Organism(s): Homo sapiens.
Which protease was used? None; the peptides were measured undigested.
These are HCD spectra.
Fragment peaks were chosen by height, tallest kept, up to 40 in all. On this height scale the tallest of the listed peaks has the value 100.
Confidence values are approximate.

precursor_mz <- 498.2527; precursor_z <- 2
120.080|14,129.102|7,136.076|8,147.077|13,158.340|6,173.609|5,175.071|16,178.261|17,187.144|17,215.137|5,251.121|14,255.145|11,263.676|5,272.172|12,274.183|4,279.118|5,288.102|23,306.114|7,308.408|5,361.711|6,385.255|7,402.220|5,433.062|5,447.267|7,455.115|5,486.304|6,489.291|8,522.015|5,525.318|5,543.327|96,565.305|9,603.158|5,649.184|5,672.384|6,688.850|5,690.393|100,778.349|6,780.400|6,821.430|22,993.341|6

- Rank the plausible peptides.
  SSMFGTLPR (confidence 99%)

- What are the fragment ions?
  120.08 is immonium F; 147.08 is a_2; 175.07 is b_2; 187.14 is internal TL-CO; 215.14 is internal TL; 251.12 is internal MF-CO; 255.15 is y_2-NH3; 272.17 is y_2; 279.12 is internal MF; 288.10 is b_3-H2O; 306.11 is b_3; 385.26 is y_3; 402.22 is y_7-H2O^2; 486.30 is y_4; 525.32 is y_5-H2O; 543.33 is y_5; 672.38 is y_6-H2O; 690.39 is y_6; 821.43 is y_7

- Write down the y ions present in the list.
  y2, y3, y4, y5, y6 and y7.

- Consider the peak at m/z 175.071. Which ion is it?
  Ion b_2 is the peak at m/z 175.071: the first 2 residues (SS), charge 1+.

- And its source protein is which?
  Cytohesin-interacting protein (CYTIP, O60759), residues 322 to 330.

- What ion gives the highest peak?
  m/z 690.393 is labelled y_6, which refers to the last 6 residues (FGTLPR), charge 1+.